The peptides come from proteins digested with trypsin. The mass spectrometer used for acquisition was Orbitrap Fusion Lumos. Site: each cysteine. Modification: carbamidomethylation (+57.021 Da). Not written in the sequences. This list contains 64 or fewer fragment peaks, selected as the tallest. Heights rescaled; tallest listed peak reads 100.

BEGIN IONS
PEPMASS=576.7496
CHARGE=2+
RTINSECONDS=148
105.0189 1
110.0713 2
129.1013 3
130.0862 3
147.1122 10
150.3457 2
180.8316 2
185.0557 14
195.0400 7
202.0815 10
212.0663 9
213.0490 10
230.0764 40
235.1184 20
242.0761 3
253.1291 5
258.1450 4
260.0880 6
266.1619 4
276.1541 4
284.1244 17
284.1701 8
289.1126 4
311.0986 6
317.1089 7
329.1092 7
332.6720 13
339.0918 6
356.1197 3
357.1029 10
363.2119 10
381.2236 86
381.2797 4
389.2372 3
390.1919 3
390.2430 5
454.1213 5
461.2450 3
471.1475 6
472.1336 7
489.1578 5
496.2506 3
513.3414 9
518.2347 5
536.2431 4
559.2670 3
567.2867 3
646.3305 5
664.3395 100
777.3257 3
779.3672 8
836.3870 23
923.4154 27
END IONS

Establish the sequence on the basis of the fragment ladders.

The precursor, m/z 576.7496 with charge state 2+, has neutral mass 1151.485 Da.

Here is the y series, read from the C-terminus and starting from water plus a proton (19.018):
y1 147.1122: +128.0944 = K
y2 284.1701: +137.0579 = H
y3 381.2236: +97.0535 = P
y4 496.2506: +115.0270 = D
y5 567.2867: +71.0361 = A
y6 664.3395: +97.0528 = P
y7 779.3672: +115.0277 = D
y8 836.3870: +57.0198 = G
y9 923.4154: +87.0284 = S
From the final y ion to the whole peptide (MH+): 229.08 = a gap consistent with D + N

Stepping through the b ions from the N-terminus, beginning from a proton (1.007):
b2 230.0764: +229.0691 = a gap consistent with D + N
b3 317.1089: +87.0325 = S
b5 489.1578: +172.0489 = a gap consistent with D + G

Reading, N- to C-terminus: [229.0691 Da]SGDPADPHK (unresolved stretches are given as masses).

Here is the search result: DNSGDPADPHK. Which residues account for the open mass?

DN accounts for the 229.0691 gap (calc. 229.070).
Total: 1151.484 Da calculated, 1151.485 Da from the precursor.

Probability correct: 0.99
Ions assigned: 110.07 (imm(H)) | 129.10 (y(1)-H2O) | 130.09 (y(1)-NH3) | 147.11 (y(1)) | 202.08 (a(2)) | 212.07 (b(2)-H2O) | 213.05 (b(2)-NH3) | 230.08 (b(2)) | 235.12 (int(PH)) | 242.08 (int(SGD-H2O)) | 260.09 (int(SGD)) | 266.16 (y(2)-H2O) | 284.12 (int(DPA)) | 284.17 (y(2)) | 289.11 (a(3)) | 317.11 (b(3)) | 332.67 (y(6)++) | 356.12 (b(4)-H2O) | 357.10 (b(4)-NH3) | 363.21 (y(3)-H2O) | 381.22 (y(3)) | 471.15 (b(5)-H2O) | 472.13 (b(5)-NH3) | 489.16 (b(5)) | 496.25 (y(4)) | 518.23 (int(PADPH)) | 567.29 (y(5)) | 646.33 (y(6)-H2O) | 664.34 (y(6)) | 779.37 (y(7)) | 836.39 (y(8)) | 923.42 (y(9))